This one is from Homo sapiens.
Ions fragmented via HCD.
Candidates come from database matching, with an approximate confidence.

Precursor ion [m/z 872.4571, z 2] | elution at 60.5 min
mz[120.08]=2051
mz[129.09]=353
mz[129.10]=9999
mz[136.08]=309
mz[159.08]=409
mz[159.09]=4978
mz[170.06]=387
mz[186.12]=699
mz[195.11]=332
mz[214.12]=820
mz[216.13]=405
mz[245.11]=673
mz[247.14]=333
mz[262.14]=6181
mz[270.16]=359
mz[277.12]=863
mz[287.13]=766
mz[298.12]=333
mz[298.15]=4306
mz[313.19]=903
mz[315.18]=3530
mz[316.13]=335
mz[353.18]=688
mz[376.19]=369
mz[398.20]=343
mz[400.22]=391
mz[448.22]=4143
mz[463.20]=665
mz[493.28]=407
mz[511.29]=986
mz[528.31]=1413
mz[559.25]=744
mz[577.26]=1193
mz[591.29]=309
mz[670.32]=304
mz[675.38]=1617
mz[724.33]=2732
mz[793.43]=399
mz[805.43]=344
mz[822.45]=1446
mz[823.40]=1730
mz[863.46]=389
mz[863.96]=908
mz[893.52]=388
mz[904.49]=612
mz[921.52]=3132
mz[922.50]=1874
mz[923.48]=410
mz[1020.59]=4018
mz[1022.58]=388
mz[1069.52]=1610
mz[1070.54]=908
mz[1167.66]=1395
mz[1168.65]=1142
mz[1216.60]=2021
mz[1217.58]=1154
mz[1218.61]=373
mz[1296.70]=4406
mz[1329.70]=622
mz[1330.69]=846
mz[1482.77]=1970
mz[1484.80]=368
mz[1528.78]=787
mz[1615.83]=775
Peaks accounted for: 262.14 y2 +KD; 448.22 y3 +W; 577.26 y4 +E; 724.33 y5 +F; 823.40 y6 +V; 1069.52 y8 +FV; 1216.60 y9 +F; 1528.78 y12 +AQL; 216.13 b2 +KS; 528.31 b5 +AQL; 675.38 b6 +F; 822.45 b7 +F; 921.52 b8 +V; 1020.59 b9 +V; 1167.66 b10 +F; 1296.70 b11 +E; 1482.77 b12 +W; 245.11 y2-NH3; 559.25 y4-H2O; 398.20 b4-NH3; 805.43 b7-NH3; 904.49 b8-NH3; 893.52 a8; 863.46 parent-H2O^2+; 247.14 internal-FV; 277.12 internal-FE; 287.13 internal-SAQ; 313.19 internal-AQL; 315.18 internal-WK; 316.13 internal-EW; 376.19 internal-VFE; 400.22 internal-SAQL; 463.20 internal-FEW; 493.28 internal-FFVV; 591.29 internal-FEWK; 120.08 immonium F; 159.09 immonium W
Proposed sequence: KSAQLFFVVFEWKD [firm, 99%]
PTMs: none
Chemical formula: C86H122N18O21
Precursor error: -2.0 ppm
Intensity explained: 66%
Cleavages seen: 9 of 13
Protein's organism: Homo sapiens
Measured neutral mass: 1742.900 Da
Stretches of unproven order: K1-S2, A3-L5, K13-D14